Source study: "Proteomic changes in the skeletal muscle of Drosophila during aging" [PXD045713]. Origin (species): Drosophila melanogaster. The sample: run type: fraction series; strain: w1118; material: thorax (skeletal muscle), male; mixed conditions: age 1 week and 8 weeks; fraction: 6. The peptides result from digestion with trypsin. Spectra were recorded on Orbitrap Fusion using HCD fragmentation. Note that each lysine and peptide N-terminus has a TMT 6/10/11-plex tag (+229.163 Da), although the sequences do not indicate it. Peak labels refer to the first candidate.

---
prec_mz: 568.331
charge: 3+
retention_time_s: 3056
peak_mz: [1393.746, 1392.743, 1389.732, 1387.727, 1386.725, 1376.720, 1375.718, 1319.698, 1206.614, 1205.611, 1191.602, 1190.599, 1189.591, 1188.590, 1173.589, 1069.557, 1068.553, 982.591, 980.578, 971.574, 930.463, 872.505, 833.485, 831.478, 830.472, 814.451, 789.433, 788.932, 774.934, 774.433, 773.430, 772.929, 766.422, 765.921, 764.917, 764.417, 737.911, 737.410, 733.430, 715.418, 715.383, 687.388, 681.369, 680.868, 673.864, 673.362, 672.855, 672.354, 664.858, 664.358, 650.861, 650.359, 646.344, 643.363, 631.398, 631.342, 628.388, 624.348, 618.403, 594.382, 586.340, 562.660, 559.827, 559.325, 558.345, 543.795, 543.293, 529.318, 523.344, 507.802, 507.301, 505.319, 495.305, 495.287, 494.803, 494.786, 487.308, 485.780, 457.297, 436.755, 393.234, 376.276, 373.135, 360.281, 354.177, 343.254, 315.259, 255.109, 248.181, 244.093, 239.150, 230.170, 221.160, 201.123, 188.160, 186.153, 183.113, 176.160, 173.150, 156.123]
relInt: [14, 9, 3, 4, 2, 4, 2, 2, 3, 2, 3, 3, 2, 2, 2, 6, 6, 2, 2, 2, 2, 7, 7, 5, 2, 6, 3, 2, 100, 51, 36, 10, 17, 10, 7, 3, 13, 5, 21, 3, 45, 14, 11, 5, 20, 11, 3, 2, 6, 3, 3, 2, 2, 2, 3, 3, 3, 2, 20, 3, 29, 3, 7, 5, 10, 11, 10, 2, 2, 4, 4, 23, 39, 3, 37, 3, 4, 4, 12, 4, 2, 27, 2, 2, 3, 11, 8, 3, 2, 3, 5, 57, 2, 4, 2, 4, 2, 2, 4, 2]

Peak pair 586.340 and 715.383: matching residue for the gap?
Taking the difference yields 129.043, in agreement with glutamate (E), residue mass 129.043.

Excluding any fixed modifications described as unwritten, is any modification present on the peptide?
No, none to report.

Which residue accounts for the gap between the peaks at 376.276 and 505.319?
They sit 129.043 apart, and that matches glutamate (E) (residue mass 129.043).

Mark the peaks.
  376.28 y1
  505.32 y2
  618.40 y3
  733.43 y4
  494.80 y6++
  559.33 y7++
  680.87 y9++
  343.25 b1
  457.30 b2
  586.34 b3
  715.38 b4
  814.45 b5
  485.78 b6++
  543.29 b7++
  664.36 b9++
  487.31 y2-H2O
  715.42 y4-H2O
  872.51 y5-NH3
  436.76 y5-NH3++
  971.57 y6-NH3
  672.35 y9-NH3++
  1068.55 b7-NH3
  315.26 a1
  558.35 a3
  687.39 a4
  562.66 parent-NH3+++
  373.14 internal NEE
  230.17 intact tag
  495.31 y6++ iso1
  543.80 b7++ iso1
  559.83 y7++ iso1
  1069.56 b7-NH3 iso1

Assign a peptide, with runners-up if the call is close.
LNEEVRDLEK (high)